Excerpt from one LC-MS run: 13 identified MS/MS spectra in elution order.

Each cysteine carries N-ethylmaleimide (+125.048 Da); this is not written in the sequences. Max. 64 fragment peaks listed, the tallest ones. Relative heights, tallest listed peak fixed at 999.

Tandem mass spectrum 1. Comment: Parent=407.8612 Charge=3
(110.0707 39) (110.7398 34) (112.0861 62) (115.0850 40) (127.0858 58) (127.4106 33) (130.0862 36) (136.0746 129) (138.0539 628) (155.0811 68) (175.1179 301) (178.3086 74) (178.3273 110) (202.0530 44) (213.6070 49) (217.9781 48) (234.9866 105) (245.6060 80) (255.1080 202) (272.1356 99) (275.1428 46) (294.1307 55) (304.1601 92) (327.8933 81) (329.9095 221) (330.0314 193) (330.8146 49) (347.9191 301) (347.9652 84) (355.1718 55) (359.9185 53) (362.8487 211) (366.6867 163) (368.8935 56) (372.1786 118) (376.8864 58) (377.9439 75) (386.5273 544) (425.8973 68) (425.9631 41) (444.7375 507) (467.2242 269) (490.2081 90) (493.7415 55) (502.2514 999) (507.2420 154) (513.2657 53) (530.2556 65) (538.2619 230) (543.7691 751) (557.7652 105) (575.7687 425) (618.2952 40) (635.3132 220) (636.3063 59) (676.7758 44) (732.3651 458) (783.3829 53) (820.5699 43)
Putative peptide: AM[Oxidation]DRPPAYER (confidence 0.99)
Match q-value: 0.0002 | Residues whose order the peaks leave open: none
Assignments:
| m/z | ion |
|---|---|
| 175.12 | y1 |
| 304.16 | y2 |
| 467.22 | y3 |
| 538.26 | y4 |
| 635.31 | y5 |
| 732.37 | y6 |
| 366.69 | y6++ |
| 444.74 | y7++ |
| 502.25 | y8++ |
| 575.77 | y9++ |
| 490.21 | b4 |
| 245.61 | b4++ |
| 294.13 | b5++ |
| 493.74 | y8-NH3++ |
| 543.77 | y9-CH4SO++ |
| 155.08 | b2-CH4SO |
| 386.53 | p-CH4SO+++ |
| 272.14 | int. DR |
| 112.09 | Imm-R-NH3 |
| 136.07 | Imm-Y |

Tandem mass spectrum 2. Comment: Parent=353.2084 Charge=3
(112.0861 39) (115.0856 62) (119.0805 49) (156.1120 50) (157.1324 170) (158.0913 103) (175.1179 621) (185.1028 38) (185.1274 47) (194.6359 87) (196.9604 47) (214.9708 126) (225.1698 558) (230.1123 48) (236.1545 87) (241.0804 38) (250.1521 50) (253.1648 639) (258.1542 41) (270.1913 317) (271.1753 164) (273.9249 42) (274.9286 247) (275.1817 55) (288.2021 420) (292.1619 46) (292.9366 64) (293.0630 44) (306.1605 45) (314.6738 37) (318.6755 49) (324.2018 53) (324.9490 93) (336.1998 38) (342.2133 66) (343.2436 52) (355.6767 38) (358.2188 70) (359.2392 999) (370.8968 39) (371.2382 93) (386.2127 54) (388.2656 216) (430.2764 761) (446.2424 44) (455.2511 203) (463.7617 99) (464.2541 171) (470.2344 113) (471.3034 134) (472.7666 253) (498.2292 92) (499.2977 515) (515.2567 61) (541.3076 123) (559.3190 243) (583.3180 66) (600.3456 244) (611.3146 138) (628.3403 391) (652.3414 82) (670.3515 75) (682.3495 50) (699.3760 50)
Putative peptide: IRTQEAAIR (confidence 0.99)
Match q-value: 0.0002 | Residues whose order the peaks leave open: none
Assignments:
| m/z | ion |
|---|---|
| 175.12 | y1 |
| 288.20 | y2 |
| 359.24 | y3 |
| 430.28 | y4 |
| 559.32 | y5 |
| 472.77 | y8++ |
| 270.19 | b2 |
| 371.24 | b3 |
| 499.30 | b4 |
| 250.15 | b4++ |
| 628.34 | b5 |
| 314.67 | b5++ |
| 699.38 | b6 |
| 158.09 | y1-NH3 |
| 271.18 | y2-NH3 |
| 342.21 | y3-NH3 |
| 541.31 | y5-H2O |
| 670.35 | y6-NH3 |
| 463.76 | y8-H2O++ |
| 464.25 | y8-NH3++ |
| 253.16 | b2-NH3 |
| 611.31 | b5-NH3 |
| 306.16 | b5-NH3++ |
| 682.35 | b6-NH3 |
| 343.24 | a3 |
| 471.30 | a4 |
| 600.35 | a5 |
| 157.13 | int. AI-CO |
| 185.13 | int. AI |
| 230.11 | int. TQ |
| 258.15 | int. RT |
| 386.21 | int. RTQ |
| 515.26 | int. RTQE |
| 112.09 | Imm-R-NH3 |

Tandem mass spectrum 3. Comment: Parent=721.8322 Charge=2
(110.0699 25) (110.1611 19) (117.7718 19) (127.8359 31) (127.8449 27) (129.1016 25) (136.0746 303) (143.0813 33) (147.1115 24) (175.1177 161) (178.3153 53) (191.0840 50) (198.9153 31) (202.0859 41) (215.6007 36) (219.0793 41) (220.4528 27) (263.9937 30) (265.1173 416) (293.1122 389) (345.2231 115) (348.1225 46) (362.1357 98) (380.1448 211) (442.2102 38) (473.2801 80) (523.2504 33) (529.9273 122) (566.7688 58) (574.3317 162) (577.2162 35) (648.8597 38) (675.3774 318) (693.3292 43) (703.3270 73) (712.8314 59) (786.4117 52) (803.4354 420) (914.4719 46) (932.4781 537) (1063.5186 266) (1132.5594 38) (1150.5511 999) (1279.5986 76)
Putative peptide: YESMEQTTQAVR (confidence 0.99)
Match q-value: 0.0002 | Residues whose order the peaks leave open: A10-V11
Assignments:
| m/z | ion |
|---|---|
| 175.12 | y1 |
| 345.22 | y3 |
| 473.28 | y4 |
| 574.33 | y5 |
| 675.38 | y6 |
| 803.44 | y7 |
| 932.48 | y8 |
| 1063.52 | y9 |
| 1150.55 | y10 |
| 1279.60 | y11 |
| 293.11 | b2 |
| 380.14 | b3 |
| 786.41 | y7-NH3 |
| 914.47 | y8-H2O |
| 566.77 | y10-H2O++ |
| 362.14 | b3-H2O |
| 265.12 | a2 |
| 712.83 | p-H2O++ |
| 191.08 | int. SM-CO |
| 219.08 | int. SM |
| 348.12 | int. ESM |
| 136.07 | Imm-Y |

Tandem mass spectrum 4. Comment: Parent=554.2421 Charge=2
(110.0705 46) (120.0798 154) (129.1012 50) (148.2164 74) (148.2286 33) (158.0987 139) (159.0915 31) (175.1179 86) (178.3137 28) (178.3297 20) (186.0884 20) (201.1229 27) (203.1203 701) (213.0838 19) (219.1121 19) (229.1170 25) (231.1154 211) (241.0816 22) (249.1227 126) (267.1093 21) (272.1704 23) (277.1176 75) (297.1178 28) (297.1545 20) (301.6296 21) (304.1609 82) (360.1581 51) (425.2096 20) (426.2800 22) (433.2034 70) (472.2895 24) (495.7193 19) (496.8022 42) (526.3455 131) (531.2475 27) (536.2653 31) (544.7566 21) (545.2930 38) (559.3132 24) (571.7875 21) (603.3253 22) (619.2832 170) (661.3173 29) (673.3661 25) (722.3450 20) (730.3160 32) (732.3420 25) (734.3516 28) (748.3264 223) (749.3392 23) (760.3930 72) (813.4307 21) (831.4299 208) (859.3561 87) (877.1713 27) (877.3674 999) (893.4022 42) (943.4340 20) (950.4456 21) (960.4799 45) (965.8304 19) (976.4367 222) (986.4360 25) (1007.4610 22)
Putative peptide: MVEEWEER (confidence 0.99)
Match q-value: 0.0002 | Residues whose order the peaks leave open: none
Assignments:
| m/z | ion |
|---|---|
| 175.12 | y1 |
| 304.16 | y2 |
| 433.20 | y3 |
| 619.28 | y4 |
| 748.33 | y5 |
| 877.37 | y6 |
| 976.44 | y7 |
| 231.12 | b2 |
| 360.16 | b3 |
| 301.63 | y4-NH3++ |
| 730.32 | y5-H2O |
| 859.36 | y6-H2O |
| 203.12 | a2 |
| 201.12 | int. VE-CO |
| 229.12 | int. VE |
| 159.09 | Imm-W |

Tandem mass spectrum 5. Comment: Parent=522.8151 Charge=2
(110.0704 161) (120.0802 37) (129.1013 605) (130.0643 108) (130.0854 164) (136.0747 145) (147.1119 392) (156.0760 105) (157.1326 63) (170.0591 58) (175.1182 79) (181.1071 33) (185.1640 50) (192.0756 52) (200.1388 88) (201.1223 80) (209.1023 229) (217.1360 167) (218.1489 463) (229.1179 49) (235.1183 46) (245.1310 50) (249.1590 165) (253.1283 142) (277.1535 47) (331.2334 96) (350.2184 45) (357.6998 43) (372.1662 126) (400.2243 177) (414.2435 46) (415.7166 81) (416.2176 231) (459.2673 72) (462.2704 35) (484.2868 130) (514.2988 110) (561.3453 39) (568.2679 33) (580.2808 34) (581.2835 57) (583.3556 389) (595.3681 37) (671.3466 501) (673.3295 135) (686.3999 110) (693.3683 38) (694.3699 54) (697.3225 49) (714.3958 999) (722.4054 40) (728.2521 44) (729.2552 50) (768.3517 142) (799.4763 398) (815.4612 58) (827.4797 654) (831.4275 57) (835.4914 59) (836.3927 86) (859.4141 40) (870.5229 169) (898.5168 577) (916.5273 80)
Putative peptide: RVVEVMIAK (confidence 0.99)
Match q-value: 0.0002 | Residues whose order the peaks leave open: R1-E4
Assignments:
| m/z | ion |
|---|---|
| 147.11 | y1 |
| 218.15 | y2 |
| 331.23 | y3 |
| 462.27 | y4 |
| 561.35 | y5 |
| 484.29 | b4 |
| 583.36 | b5 |
| 714.40 | b6 |
| 357.70 | b6++ |
| 827.48 | b7 |
| 414.24 | b7++ |
| 898.52 | b8 |
| 129.10 | y1-H2O |
| 130.09 | y1-NH3 |
| 200.14 | y2-H2O |
| 201.12 | y2-NH3 |
| 686.40 | a6 |
| 870.52 | a8 |
| 514.30 | p-NH3++ |
| 217.14 | int. MI-CO |
| 229.12 | int. VE |
| 245.13 | int. MI |

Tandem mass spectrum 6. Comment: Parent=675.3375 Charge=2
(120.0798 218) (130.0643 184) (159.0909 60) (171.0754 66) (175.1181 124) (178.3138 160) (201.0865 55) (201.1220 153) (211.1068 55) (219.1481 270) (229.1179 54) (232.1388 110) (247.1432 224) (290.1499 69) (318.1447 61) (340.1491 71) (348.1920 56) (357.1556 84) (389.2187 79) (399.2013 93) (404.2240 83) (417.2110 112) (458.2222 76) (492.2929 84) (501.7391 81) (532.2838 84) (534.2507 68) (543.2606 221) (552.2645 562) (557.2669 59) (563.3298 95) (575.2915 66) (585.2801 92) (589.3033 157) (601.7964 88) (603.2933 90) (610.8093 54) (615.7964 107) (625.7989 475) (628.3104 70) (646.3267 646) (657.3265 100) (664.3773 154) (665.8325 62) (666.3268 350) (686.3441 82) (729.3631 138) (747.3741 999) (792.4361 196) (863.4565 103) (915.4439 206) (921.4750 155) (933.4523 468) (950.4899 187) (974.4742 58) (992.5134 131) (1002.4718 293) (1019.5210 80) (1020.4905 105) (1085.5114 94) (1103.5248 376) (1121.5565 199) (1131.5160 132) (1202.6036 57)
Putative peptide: EVEAEQTAFIGR (confidence 0.99)
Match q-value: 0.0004 | From protein: histidine kinase (FGENESH: predicted gene_5.592, A0A0K3CJ16) | Location: 424-435 | Residues whose order the peaks leave open: F9-I10
Assignments:
| m/z | ion |
|---|---|
| 175.12 | y1 |
| 232.14 | y2 |
| 492.29 | y4 |
| 563.33 | y5 |
| 664.38 | y6 |
| 792.44 | y7 |
| 921.48 | y8 |
| 992.51 | y9 |
| 1121.56 | y10 |
| 610.81 | y11++ |
| 229.12 | b2 |
| 1202.60 | y11-H2O |
| 211.11 | b2-H2O |
| 340.15 | b3-H2O |
| 201.12 | a2 |
| 666.33 | p-H2O++ |
| 389.22 | int. AFIG |
| 120.08 | Imm-F |

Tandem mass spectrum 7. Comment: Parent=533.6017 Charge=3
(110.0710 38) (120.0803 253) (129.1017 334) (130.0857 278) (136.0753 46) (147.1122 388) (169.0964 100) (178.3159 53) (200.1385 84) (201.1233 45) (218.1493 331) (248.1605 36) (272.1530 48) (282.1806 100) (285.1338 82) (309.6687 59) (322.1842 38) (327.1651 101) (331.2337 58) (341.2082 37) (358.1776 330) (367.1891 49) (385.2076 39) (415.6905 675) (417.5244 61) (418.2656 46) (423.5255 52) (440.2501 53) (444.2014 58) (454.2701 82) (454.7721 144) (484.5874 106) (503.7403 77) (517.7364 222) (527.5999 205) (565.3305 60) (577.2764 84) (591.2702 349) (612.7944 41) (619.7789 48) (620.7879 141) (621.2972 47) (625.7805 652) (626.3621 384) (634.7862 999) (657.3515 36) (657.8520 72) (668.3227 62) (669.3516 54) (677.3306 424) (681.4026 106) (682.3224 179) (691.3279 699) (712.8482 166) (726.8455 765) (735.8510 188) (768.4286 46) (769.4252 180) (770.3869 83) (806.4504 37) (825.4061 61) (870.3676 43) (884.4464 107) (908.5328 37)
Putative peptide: RRTEGDDGFFSLAK (confidence 0.99)
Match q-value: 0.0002 | Residues whose order the peaks leave open: R1-E4, G5-D6
Assignments:
| m/z | ion |
|---|---|
| 147.11 | y1 |
| 218.15 | y2 |
| 331.23 | y3 |
| 418.27 | y4 |
| 565.33 | y5 |
| 769.43 | y7 |
| 884.45 | y8 |
| 272.15 | b4++ |
| 358.18 | b6++ |
| 415.69 | b7++ |
| 444.20 | b8++ |
| 517.74 | b9++ |
| 591.27 | b10++ |
| 634.79 | b11++ |
| 691.33 | b12++ |
| 726.85 | b13++ |
| 129.10 | y1-H2O |
| 130.09 | y1-NH3 |
| 200.14 | y2-H2O |
| 201.12 | y2-NH3 |
| 712.85 | y13-H2O++ |
| 870.37 | b8-NH3 |
| 625.78 | b11-H2O++ |
| 682.32 | b12-H2O++ |
| 527.60 | p-H2O+++ |
| 120.08 | Imm-F |

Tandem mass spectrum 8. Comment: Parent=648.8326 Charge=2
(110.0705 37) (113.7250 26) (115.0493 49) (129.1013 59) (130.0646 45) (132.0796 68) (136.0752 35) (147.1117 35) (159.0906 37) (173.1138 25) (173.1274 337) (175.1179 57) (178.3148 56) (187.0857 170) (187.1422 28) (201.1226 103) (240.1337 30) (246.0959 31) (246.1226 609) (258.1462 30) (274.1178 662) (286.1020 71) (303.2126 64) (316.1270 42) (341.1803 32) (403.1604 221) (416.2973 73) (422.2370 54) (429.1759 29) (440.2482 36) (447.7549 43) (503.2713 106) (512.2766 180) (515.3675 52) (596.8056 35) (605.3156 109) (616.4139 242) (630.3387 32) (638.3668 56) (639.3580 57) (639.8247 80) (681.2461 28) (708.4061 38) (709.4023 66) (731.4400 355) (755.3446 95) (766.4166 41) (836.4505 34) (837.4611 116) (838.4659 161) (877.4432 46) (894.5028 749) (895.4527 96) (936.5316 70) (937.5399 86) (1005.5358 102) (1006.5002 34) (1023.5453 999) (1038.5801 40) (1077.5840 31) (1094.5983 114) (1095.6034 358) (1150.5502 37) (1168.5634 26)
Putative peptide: SWEYDTVLRK (confidence 0.99)
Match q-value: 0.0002 | Residues whose order the peaks leave open: none
Assignments:
| m/z | ion |
|---|---|
| 147.11 | y1 |
| 303.21 | y2 |
| 416.30 | y3 |
| 515.37 | y4 |
| 616.41 | y5 |
| 731.44 | y6 |
| 894.50 | y7 |
| 447.75 | y7++ |
| 1023.55 | y8 |
| 512.28 | y8++ |
| 605.32 | y9++ |
| 274.12 | b2 |
| 403.16 | b3 |
| 681.25 | b5 |
| 1150.55 | b9 |
| 129.10 | y1-H2O |
| 1005.54 | y8-H2O |
| 503.27 | y8-H2O++ |
| 596.81 | y9-NH3++ |
| 246.12 | a2 |
| 639.82 | p-H2O++ |
| 173.13 | int. TV-CO |
| 201.12 | int. TV |
| 316.13 | int. WE |
| 136.08 | Imm-Y |
| 159.09 | Imm-W |

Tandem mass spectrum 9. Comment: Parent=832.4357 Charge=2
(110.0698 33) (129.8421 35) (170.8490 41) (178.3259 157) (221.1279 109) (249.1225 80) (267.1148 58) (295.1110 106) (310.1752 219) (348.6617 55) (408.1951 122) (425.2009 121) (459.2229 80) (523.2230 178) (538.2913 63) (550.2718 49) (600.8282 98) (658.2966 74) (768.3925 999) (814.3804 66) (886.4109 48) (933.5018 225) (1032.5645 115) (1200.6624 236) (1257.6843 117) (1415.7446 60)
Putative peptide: TFSAGPAVSNAQTTLAK (confidence 0.90)
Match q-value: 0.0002 | Residues whose order the peaks leave open: T1-F2, S3-A4, P6-A7, S9-K17
Assignments:
| m/z | ion |
|---|---|
| 933.50 | y9 |
| 1032.56 | y10 |
| 1200.66 | y12 |
| 600.83 | y12++ |
| 1257.68 | y13 |
| 1415.74 | y15 |
| 249.12 | b2 |
| 221.13 | a2 |

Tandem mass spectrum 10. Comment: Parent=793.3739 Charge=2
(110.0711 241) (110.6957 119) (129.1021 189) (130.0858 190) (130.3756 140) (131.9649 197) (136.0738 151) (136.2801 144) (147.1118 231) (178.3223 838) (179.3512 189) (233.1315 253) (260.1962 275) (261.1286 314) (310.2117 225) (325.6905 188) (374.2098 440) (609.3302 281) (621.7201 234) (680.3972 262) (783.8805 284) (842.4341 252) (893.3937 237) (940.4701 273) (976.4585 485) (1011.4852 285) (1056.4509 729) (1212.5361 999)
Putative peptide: M[Oxidation]LLGVYEGGASDETK (confidence 0.90)
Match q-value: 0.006 | Residues whose order the peaks leave open: M1-L2, G4-V5, E7-T14
Assignments:
| m/z | ion |
|---|---|
| 147.11 | y1 |
| 893.39 | y9 |
| 1056.45 | y10 |
| 1212.54 | y12 |
| 261.13 | b2 |
| 374.21 | b3 |
| 129.10 | y1-H2O |
| 130.09 | y1-NH3 |
| 310.21 | b3-CH4SO |
| 233.13 | a2 |
| 136.07 | Imm-Y |

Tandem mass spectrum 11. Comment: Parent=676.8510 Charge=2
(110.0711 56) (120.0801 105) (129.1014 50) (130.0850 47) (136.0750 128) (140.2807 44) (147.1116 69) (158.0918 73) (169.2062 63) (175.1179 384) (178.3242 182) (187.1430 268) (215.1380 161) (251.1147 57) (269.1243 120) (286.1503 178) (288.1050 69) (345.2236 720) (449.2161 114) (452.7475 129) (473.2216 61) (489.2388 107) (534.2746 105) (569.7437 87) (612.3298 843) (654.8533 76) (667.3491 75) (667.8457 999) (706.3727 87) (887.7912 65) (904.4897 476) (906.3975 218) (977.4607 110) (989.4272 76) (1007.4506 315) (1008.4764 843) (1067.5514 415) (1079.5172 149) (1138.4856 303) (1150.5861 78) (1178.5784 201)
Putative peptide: ERYPTFVDAVR (confidence 0.99)
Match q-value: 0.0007 | Residues whose order the peaks leave open: P4-D8
Assignments:
| m/z | ion |
|---|---|
| 175.12 | y1 |
| 345.22 | y3 |
| 904.49 | y8 |
| 452.75 | y8++ |
| 1067.55 | y9 |
| 534.27 | y9++ |
| 612.33 | y10++ |
| 286.15 | b2 |
| 449.22 | b3 |
| 1008.48 | b8 |
| 1079.52 | b9 |
| 1178.58 | b10 |
| 158.09 | y1-NH3 |
| 269.12 | b2-NH3 |
| 1150.59 | a10 |
| 667.85 | p-H2O++ |
| 120.08 | Imm-F |
| 136.08 | Imm-Y |

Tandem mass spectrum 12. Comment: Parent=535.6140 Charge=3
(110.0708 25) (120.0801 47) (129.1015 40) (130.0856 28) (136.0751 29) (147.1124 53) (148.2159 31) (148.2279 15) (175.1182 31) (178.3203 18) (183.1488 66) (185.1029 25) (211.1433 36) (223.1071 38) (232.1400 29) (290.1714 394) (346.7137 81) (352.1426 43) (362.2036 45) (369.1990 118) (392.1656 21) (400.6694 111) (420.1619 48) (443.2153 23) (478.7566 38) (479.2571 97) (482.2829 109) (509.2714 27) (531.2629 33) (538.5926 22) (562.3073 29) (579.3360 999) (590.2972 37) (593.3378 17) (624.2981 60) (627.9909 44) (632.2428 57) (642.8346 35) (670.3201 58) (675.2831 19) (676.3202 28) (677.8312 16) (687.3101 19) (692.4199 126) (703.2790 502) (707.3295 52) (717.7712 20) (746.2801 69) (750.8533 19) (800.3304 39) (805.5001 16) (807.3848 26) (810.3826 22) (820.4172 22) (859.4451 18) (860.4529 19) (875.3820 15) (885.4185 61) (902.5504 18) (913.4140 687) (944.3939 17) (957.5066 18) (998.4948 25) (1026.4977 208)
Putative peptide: [Gln->pyro-Glu]-QGNHPDAPILPLHGR (confidence 0.99)
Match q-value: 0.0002 | Residues whose order the peaks leave open: Q1-H4, P5-D6
Assignments:
| m/z | ion |
|---|---|
| 175.12 | y1 |
| 232.14 | y2 |
| 369.20 | y3 |
| 185.10 | y3++ |
| 482.28 | y4 |
| 579.34 | y5 |
| 290.17 | y5++ |
| 692.42 | y6 |
| 346.71 | y6++ |
| 805.50 | y7 |
| 902.55 | y8 |
| 593.34 | y11++ |
| 420.16 | b4 |
| 632.24 | b6 |
| 703.28 | b7 |
| 352.14 | b7++ |
| 800.33 | b8 |
| 400.67 | b8++ |
| 913.41 | b9 |
| 1026.50 | b10 |
| 562.31 | y5-NH3 |
| 392.17 | a4 |
| 675.28 | a7 |
| 885.42 | a9 |
| 183.15 | int. PI-CO |
| 211.14 | int. PI |
| 110.07 | Imm-H |

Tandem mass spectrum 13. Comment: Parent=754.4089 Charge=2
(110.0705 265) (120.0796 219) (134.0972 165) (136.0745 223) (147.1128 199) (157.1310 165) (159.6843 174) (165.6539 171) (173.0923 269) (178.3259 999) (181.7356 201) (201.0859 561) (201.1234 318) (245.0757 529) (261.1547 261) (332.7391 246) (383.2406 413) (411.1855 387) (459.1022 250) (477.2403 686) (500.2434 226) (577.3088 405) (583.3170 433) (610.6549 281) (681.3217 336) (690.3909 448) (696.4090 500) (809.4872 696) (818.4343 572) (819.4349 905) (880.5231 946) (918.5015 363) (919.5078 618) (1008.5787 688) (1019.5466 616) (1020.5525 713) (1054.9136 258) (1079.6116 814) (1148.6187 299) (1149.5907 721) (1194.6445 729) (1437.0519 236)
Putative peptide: EALDAQALLAEHVK (confidence 0.99)
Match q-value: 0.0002 | Residues whose order the peaks leave open: E1-A2, A10-E11, H12-V13
Assignments:
| m/z | ion |
|---|---|
| 147.11 | y1 |
| 383.24 | y3 |
| 583.32 | y5 |
| 696.41 | y6 |
| 809.49 | y7 |
| 880.52 | y8 |
| 1008.58 | y9 |
| 1079.61 | y10 |
| 1194.64 | y11 |
| 201.09 | b2 |
| 500.24 | b5 |
| 411.19 | b4-H2O |
| 681.32 | b7-H2O |
| 173.09 | a2 |
| 110.07 | Imm-H |

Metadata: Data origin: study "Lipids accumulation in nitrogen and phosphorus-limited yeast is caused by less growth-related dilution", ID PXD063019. Species listed for the study: Yarrowia lipolytica and Rhodotorula toruloides. Digestion was done with trypsin. The experiment used HCD for fragmentation.